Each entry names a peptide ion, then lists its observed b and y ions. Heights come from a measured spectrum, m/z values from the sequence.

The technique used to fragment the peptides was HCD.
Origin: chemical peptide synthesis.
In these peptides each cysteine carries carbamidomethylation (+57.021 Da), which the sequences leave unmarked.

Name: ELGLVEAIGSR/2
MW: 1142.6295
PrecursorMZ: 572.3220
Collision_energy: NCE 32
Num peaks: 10
175.119 28 y1
300.155 2 b3
316.672 2 y6^2
432.257 18 y4
503.294 65 y5
512.308 12 b5
632.336 100 y6
641.350 4 b6
712.388 3 b7
969.525 3 b10

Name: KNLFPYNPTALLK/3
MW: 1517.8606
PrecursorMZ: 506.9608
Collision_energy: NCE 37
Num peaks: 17
147.113 21 y1
243.145 10 b2
260.197 20 y2
300.679 1 b5^2
321.713 24 y6^2
356.229 18 b3
373.281 15 y3
444.318 19 y4
503.298 100 b4
508.792 1 y9^2
545.366 20 y5
600.350 31 b5
642.419 81 y6
756.461 15 y7
763.414 17 b6
877.457 2 b7
919.525 3 y8

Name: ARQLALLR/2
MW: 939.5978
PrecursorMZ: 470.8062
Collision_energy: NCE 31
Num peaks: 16
175.119 100 y1
228.146 24 b2
236.666 1 y4^2
270.666 5 b5^2
288.203 11 y2
327.208 4 b6^2
356.204 7 b3
401.287 14 y3
435.288 8 y7^2
469.288 10 b4
472.324 45 y4
540.325 38 b5
585.408 39 y5
653.409 86 b6
713.467 80 y6
766.493 55 b7

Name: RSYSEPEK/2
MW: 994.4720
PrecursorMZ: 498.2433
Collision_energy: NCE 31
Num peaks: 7
147.113 36 y1
276.155 5 y2
373.208 39 y3
494.236 10 b4
623.278 100 b5
720.331 4 b6
849.374 49 b7

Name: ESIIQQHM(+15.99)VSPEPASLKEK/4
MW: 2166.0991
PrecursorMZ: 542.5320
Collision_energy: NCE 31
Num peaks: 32
147.113 8 y1
217.082 8 b2
276.155 4 y2
302.687 2 y5^2
330.166 3 b3
333.522 1 y9^3
386.732 87 y7^2
404.250 5 y3
443.250 1 b4
490.254 2 y13^3
492.234 2 b8^2
499.779 27 y9^2
517.334 6 y4
532.940 3 y14^3
541.769 2 b9^2
543.295 40 y10^2
575.626 7 y15^3
585.285 2 b10^2
604.366 25 y5
613.321 12 y16^3
651.015 2 y17^3
666.347 3 y12^2
675.404 15 y6
734.877 4 y13^2
772.456 100 y7
798.906 3 y14^2
862.935 1 y15^2
901.499 5 y8
919.477 2 y16^2
998.552 26 y9
1085.584 3 y10
1169.562 2 b10

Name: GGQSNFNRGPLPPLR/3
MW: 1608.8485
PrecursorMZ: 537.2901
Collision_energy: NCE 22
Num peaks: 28
115.050 4 b2
175.119 1 y1
241.658 11 y4^2
243.109 11 b3
330.141 7 b4
346.726 7 y6^2
375.237 1 y7^2
385.256 3 y3
431.202 2 b8^2
444.184 3 b5
453.288 5 y8^2
459.712 2 b9^2
482.309 43 y4
508.239 3 b10^2
510.309 18 y9^2
564.781 14 b11^2
583.843 32 y10^2
591.252 2 b6
595.393 3 y5
613.307 2 b12^2
640.865 32 y11^2
684.381 100 y12^2
692.445 7 y6
748.410 6 y13^2
749.467 6 y7
861.396 1 b8
918.418 4 b9
1128.554 2 b11

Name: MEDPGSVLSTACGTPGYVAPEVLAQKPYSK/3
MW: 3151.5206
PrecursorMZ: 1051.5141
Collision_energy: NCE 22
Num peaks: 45
147.113 1 y1
234.145 1 y2
261.090 10 b2
376.117 21 b3
397.208 2 y3
467.771 2 y8^2
473.170 2 b4
494.261 11 y4
530.192 4 b5
617.224 14 b6
622.356 4 y5
630.353 37 y11^2
665.872 24 y12^2
715.406 10 y13^2
716.292 60 b7
750.414 4 y6
821.452 8 y7
829.376 49 b8
873.975 60 y16^2
916.408 17 b9
924.499 7 y17^2
934.536 6 y8
953.009 31 y18^2
1017.456 11 b10
1033.025 53 y19^2
1068.543 50 y20^2
1088.493 12 b11
1119.067 45 y21^2
1162.583 97 y22^2
1219.125 100 y23^2
1248.524 6 b12
1259.699 24 y11
1268.659 25 y24^2
1305.545 2 b13
1312.175 6 y25^2
1330.737 9 y12
1340.686 9 y26^2
1389.213 26 y27^2
1406.593 16 b14
1429.805 3 y13
1446.726 11 y28^2
1511.247 2 y29^2
1746.943 4 y16
1822.799 2 b18
1893.836 6 b19

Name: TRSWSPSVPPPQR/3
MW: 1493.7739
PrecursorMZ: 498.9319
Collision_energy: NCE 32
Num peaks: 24
175.119 4 y1
200.619 2 y3^2
249.145 21 y4^2
258.156 1 b2
297.672 55 y5^2
303.178 1 y2
309.653 1 b5^2
345.188 1 b3
358.180 2 b6^2
400.230 17 y3
401.696 2 b7^2
439.248 1 y8^2
451.230 1 b8^2
497.283 41 y4
499.756 1 b9^2
531.267 3 b4
594.336 100 y5
618.299 19 b5
693.404 3 y6
715.352 1 b6
780.436 2 y7
802.384 26 b7
877.489 1 y8
901.453 15 b8

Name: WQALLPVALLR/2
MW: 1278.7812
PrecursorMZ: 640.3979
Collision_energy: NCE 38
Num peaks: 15
175.119 20 y1
288.203 3 y2
315.145 33 b2
334.726 3 y6^2
386.182 26 b3
401.287 3 y3
472.324 5 y4
499.266 5 b4
571.393 3 y5
612.350 1 b5
668.445 100 y6
781.529 34 y7
894.614 31 y8
965.651 90 y9
1093.709 9 y10

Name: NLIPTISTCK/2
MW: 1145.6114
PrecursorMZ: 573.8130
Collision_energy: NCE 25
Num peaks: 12
147.113 1 y1
228.134 32 b2
307.143 1 y2
341.218 35 b3
403.707 8 y7^2
408.191 1 y3
460.250 5 y8^2
495.223 2 y4
608.307 1 y5
709.355 1 y6
806.408 100 y7
919.492 14 y8

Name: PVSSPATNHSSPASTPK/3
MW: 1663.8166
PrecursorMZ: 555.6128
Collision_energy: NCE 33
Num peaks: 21
147.113 13 y1
197.128 44 b2
244.166 63 y2
284.160 12 b3
345.213 8 y3
446.220 5 b9^2
456.233 8 y9^2
513.254 5 y10^2
563.778 8 y11^2
599.297 7 y12^2
600.335 17 y6
617.297 5 b13^2
647.823 68 y13^2
687.367 13 y7
691.339 20 y14^2
734.855 100 y15^2
754.373 6 b8
774.399 22 y8
784.389 30 y16^2
911.458 11 y9
1126.549 4 y11

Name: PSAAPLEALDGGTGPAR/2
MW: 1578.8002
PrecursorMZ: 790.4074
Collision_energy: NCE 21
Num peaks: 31
175.119 6 y1
185.092 5 b2
256.129 21 b3
327.166 100 b4
343.209 2 y3
400.230 6 y4
424.219 5 b5
501.278 2 y5
537.303 6 b6
558.299 2 y6
615.321 23 y7
627.328 35 y13^2
662.846 12 y14^2
666.346 15 b7
698.365 5 y15^2
730.348 13 y8
737.383 10 b8
741.881 3 y16^2
843.432 11 y9
850.467 7 b9
914.469 16 y10
965.494 11 b10
1022.515 2 b11
1043.512 10 y11
1079.537 2 b12
1156.596 3 y12
1180.584 2 b13
1253.648 79 y13
1324.686 7 y14
1395.723 3 y15
1482.755 2 y16

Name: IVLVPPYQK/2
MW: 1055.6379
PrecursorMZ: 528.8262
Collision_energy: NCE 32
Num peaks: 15
147.113 1 y1
213.160 51 b2
268.147 1 y4^2
275.171 1 y2
316.674 10 y5^2
326.244 24 b3
366.208 1 y6^2
425.312 1 b4
438.235 2 y3
535.287 7 y4
632.340 100 y5
731.409 9 y6
844.493 12 y7
910.540 1 b8
943.561 2 y8

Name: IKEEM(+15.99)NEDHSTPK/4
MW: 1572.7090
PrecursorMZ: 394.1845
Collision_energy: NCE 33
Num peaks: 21
147.113 38 y1
242.186 5 b2
244.166 100 y2
285.156 17 y5^2
342.669 14 y6^2
345.213 17 y3
371.229 4 b3
407.190 6 y7^2
432.245 23 y4
464.212 6 y8^2
487.549 11 y12^3
500.271 3 b4
537.730 7 y9^2
569.304 22 y5
602.251 4 y10^2
647.307 2 b5
666.772 4 y11^2
684.331 15 y6
813.374 5 y7
927.417 7 y8
1074.452 2 y9